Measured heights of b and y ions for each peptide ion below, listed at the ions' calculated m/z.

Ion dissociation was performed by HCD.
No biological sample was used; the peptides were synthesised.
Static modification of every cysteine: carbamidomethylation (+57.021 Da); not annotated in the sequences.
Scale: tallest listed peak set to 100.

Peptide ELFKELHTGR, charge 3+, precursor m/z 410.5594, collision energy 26
175.119=4.0 <y1>
232.140=7.0 <y2>
235.627=21.0 <y4^2>
243.134=11.0 <b2>
292.169=25.0 <y5^2>
324.174=3.0 <b5^2>
333.188=59.0 <y3>
356.690=8.0 <y6^2>
420.738=46.0 <y7^2>
449.245=5.0 <b7^2>
470.247=21.0 <y4>
494.272=100.0 <y8^2>
518.297=5.0 <b4>
528.280=2.0 <b9^2>
550.814=11.0 <y9^2>
583.331=13.0 <y5>
647.340=6.0 <b5>
712.374=25.0 <y6>
760.424=3.0 <b6>
840.469=2.0 <y7>

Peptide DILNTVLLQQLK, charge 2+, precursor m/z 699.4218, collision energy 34
147.113=17.7 <y1>
229.118=100.0 <b2>
260.197=13.7 <y2>
342.202=19.6 <b3>
371.745=2.0 <y6^2>
388.255=21.6 <y3>
456.245=3.9 <b4>
516.314=33.3 <y4>
557.293=9.8 <b5>
629.398=56.9 <y5>
656.361=5.9 <b6>
742.482=92.1 <y6>
841.551=45.1 <y7>
942.598=43.1 <y8>
1056.641=43.1 <y9>
1169.725=15.7 <y10>

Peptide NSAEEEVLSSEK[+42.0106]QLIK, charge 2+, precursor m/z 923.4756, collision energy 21
147.113=19.0 <y1>
202.082=7.0 <b2>
260.197=13.0 <y2>
273.119=7.0 <b3>
373.281=10.0 <y3>
402.162=13.0 <b4>
501.340=12.0 <y4>
531.205=10.0 <b5>
660.247=20.0 <b6>
671.445=11.0 <y5>
737.339=1.0 <b13^2>
759.316=41.0 <b7>
787.420=2.0 <y13^2>
793.881=5.0 <b14^2>
800.488=16.0 <y6>
822.938=5.0 <y14^2>
850.423=5.0 <b15^2>
872.400=31.0 <b8>
887.520=41.0 <y7>
959.432=15.0 <b9>
974.552=100.0 <y8>
1046.464=2.0 <b10>
1087.636=72.0 <y9>
1175.506=3.0 <b11>
1186.704=26.0 <y10>
1315.747=17.0 <y11>
1345.612=5.0 <b12>
1444.789=14.0 <y12>
1473.670=6.0 <b13>
1573.832=8.0 <y13>
1586.754=7.0 <b14>
1699.839=12.0 <b15>

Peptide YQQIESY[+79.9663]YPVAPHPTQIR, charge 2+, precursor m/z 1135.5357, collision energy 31
175.119=14.0 <y1>
288.203=6.0 <y2>
292.129=45.0 <b2>
416.262=3.0 <y3>
420.188=49.0 <b3>
533.272=13.0 <b4>
558.320=6.0 <y10^2>
614.362=64.0 <y5>
662.314=7.0 <b5>
751.421=8.0 <y6>
804.882=7.0 <y13^2>
848.474=95.0 <y7>
919.511=69.0 <y8>
925.945=3.0 <y15^2>
992.376=7.0 <b7>
1018.579=7.0 <y9>
1115.632=100.0 <y10>
1155.439=7.0 <b8>
1278.695=33.0 <y11>
1351.561=3.0 <b10>
1521.725=3.0 <y12>
1608.757=11.0 <y13>
1656.709=2.0 <b13>

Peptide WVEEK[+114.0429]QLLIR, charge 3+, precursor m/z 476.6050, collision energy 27
175.119=33.0 <y1>
286.155=22.0 <b2>
288.203=47.0 <y2>
393.693=15.0 <b5^2>
401.287=100.0 <y3>
415.198=5.0 <b3>
442.787=10.0 <y6^2>
514.371=96.0 <y4>
544.240=8.0 <b4>
571.830=17.0 <y8^2>
621.364=25.0 <y9^2>
642.430=54.0 <y5>
786.378=7.0 <b5>
884.568=7.0 <y6>
914.437=5.0 <b6>
1013.610=6.0 <y7>

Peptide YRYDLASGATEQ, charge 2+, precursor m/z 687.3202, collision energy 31
147.076=100.0 <y1>
276.119=15.0 <y2>
320.172=7.0 <b2>
377.167=12.0 <y3>
463.722=4.0 <b8^2>
505.225=4.0 <y5>
549.764=9.0 <b10^2>
592.257=4.0 <y6>
598.262=25.0 <b4>
605.789=6.0 <y11^2>
711.346=20.0 <b5>
782.383=37.0 <b6>
869.415=22.0 <b7>
926.437=34.0 <b8>
997.474=54.0 <b9>
1098.521=36.0 <b10>
1227.564=62.0 <b11>

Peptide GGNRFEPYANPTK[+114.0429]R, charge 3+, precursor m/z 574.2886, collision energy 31
115.050=1.0 <b2>
175.119=7.0 <y1>
308.182=42.0 <y4^2>
331.156=4.0 <b6^2>
365.204=5.0 <y5^2>
379.683=35.0 <b7^2>
385.194=5.0 <b4>
417.257=4.0 <y2>
461.214=16.0 <b8^2>
496.733=20.0 <b9^2>
518.305=10.0 <y3>
530.780=3.0 <y8^2>
532.263=4.0 <b5>
553.754=3.0 <b10^2>
615.357=100.0 <y4>
661.305=54.0 <b6>
729.400=41.0 <y5>
758.358=7.0 <b7>
800.437=22.0 <y6>
921.421=27.0 <b8>
963.501=4.0 <y7>
992.458=26.0 <b9>
1060.553=3.0 <y8>
1106.501=15.0 <b10>